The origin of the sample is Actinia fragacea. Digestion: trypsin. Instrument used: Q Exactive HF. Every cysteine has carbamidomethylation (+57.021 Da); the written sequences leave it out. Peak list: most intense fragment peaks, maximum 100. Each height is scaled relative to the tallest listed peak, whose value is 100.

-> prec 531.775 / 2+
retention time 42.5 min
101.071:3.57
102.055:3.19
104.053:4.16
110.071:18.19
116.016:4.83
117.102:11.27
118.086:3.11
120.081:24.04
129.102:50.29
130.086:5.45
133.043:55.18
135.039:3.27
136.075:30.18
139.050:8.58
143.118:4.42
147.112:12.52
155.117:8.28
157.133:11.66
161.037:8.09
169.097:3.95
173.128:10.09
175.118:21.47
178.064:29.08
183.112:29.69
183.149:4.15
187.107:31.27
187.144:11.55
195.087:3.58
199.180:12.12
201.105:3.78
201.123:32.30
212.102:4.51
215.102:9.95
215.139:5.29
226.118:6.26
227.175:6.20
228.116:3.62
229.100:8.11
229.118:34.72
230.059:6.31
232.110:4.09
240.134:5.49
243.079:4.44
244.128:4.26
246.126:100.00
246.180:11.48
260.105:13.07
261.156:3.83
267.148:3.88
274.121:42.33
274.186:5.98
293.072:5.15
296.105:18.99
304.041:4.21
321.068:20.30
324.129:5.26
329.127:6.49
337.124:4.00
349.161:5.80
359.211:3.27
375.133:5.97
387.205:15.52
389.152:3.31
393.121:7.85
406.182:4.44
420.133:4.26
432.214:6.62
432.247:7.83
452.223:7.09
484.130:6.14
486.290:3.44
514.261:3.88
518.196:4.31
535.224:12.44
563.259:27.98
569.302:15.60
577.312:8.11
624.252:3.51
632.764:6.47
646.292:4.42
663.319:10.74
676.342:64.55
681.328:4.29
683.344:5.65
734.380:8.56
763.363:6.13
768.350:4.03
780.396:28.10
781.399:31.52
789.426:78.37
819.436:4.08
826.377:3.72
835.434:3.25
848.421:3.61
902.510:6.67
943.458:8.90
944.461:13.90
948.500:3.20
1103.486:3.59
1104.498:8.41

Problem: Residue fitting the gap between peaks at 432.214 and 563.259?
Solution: Taking the difference yields 131.045, in agreement with methionine (M), residue mass 131.040.

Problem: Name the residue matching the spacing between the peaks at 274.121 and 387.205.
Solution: Observed 113.084, residue mass 113.084, matched to leucine or isoleucine (L/I).

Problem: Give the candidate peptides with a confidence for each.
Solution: CLILMQER
Reliability: high, 99%

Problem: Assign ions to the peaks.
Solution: 175.118 y1 | 432.214 y3 | 563.259 y4 | 676.342 y5 | 789.426 y6 | 902.510 y7 | 274.121 b2 | 387.205 b3 | 133.043 a1 | 246.126 a2 | 359.211 a3 | 101.071 Imm-Q | 102.055 Imm-E | 104.053 Imm-M

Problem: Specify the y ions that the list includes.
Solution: y1, y3, y4, y5, y6 and y7.

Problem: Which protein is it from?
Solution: Uncharacterized protein LOC116288165 isoform X1 (LOC116288165, A0A6P8HDY0, Actinia tenebrosa), residues 84 to 91.

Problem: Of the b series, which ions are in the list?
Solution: b2 and b3.